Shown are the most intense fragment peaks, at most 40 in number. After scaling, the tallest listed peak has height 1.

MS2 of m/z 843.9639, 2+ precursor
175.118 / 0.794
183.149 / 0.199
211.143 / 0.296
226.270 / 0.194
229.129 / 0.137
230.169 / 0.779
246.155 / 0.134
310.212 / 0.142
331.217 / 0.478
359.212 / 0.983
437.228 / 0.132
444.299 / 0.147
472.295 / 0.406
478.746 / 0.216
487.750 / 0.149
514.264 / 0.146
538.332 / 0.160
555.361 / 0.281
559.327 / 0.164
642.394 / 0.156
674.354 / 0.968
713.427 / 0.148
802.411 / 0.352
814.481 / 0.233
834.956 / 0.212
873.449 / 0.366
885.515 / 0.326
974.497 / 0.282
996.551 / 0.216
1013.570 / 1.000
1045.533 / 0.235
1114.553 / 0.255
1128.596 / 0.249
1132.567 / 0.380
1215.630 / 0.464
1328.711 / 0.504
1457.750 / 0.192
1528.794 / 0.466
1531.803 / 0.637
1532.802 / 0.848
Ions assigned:
ion	m/z
y10	1013.570
b1	359.212
b4	674.354
y1	175.118
intact tag	230.169
y13	1328.711
a1	331.217
y12	1215.630
b2	472.295
b9	1132.567
b6	873.449
b5	802.411
y9	885.515
int PI	211.143
b7	974.497
y5	555.361
b9-18	1114.553
y11	1128.596
b8	1045.533
y8	814.481
y10-17	996.551
precursor-18(2+)	834.956
int PI-28	183.149
b3	559.327
y5-17	538.332
y6	642.394
y7	713.427
a2	444.299
int PIV	310.212
y2-17	229.129
y2	246.155
First choice: [+229.1629]-ELSDQATASPIVAR [99%]
Modified residues: a TMT 6/10/11-plex tag on the N-terminus | Chemical formula: C69[13C]4H124N19[15N]O25 | Monoisotopic mass: 1685.9151 Da | Precursor mass error: -1.1 ppm | Intensity explained: 79% | Bonds covered: 11 of 13 | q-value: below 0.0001 | Residues the ladder does not order: P10-V12

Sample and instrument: The analysed material came from Homo sapiens. The sample: strain: SaOS-2; material: osteosarcoma cells; tmt mix: MST4 overexpression and empty vector control, three replicates each. Cleaved with trypsin. MS2 spectra: HCD, acquired on Orbitrap Fusion.